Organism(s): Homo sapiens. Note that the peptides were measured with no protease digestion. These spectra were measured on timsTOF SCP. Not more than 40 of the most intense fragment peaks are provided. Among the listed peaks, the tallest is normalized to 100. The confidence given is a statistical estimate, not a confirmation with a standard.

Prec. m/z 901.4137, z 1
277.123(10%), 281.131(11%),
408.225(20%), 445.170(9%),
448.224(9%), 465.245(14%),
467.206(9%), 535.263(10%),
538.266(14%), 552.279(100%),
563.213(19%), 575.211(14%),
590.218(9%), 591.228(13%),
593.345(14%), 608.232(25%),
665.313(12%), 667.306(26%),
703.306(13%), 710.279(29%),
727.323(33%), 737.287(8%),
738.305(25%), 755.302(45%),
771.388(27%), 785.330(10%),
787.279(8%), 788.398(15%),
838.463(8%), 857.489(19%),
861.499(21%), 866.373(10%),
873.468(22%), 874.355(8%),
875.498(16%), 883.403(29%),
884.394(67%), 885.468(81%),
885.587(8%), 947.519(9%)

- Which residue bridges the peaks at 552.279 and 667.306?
  The match is aspartate (D): gap 115.027, residue mass 115.027.

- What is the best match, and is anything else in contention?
  1) YADSGNFK 0.99

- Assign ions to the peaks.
  408.225 is y3, 448.224 is y4-NH3, 465.245 is y4, 552.279 is y5, 590.218 is b6-H2O, 608.232 is b6, 667.306 is y6, 737.287 is b7-H2O, 755.302 is b7, 883.403 is precursor-H2O

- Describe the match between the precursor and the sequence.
  By calculation the m/z is 901.4050, which means an error of +9.6 ppm.

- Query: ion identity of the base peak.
  The ion y5 gives the peak at m/z 552.279; it corresponds to the last 5 residues (SGNFK), charge 1+.

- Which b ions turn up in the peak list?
  b6 and b7.

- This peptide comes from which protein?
  Protein fem-1 homolog C (FEM1C, Q96JP0), residues 348 to 355.